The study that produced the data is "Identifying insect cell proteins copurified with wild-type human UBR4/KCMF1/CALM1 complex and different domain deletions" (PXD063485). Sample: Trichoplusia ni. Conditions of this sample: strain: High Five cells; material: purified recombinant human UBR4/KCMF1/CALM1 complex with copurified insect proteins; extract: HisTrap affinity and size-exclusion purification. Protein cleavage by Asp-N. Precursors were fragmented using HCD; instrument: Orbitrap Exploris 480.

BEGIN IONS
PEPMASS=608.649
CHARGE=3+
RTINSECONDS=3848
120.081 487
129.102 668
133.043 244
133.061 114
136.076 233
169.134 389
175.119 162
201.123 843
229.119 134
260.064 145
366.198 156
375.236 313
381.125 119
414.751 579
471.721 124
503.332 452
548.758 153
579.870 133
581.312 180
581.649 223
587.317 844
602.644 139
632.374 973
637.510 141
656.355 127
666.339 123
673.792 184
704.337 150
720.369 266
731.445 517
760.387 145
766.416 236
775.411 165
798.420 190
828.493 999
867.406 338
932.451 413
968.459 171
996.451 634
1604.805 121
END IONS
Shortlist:
* DLFRSTM(+15.99)EPVEKSLR, 99%
PTMs: oxidation on M7; Elemental formula: C78H130N22O26S; Share of listed intensity explained: 68%; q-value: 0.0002; Residues the ladder does not order: D1-L2, F3-T6, S13-L14
Fragment assignments: 120.081: Imm-F, 175.119: y1, 201.123: a2, 229.119: b2, 375.236: y3, 414.751: y7^2, 503.332: y4, 587.317: precursor-CH4SO^3, 602.644: precursor-H2O^3, 632.374: y5, 720.369: b6, 731.445: y6, 766.416: y13-CH4SO^2, 798.420: y13^2, 828.493: y7, 867.406: b7, 932.451: b8-CH4SO, 968.459: a8, 996.451: b8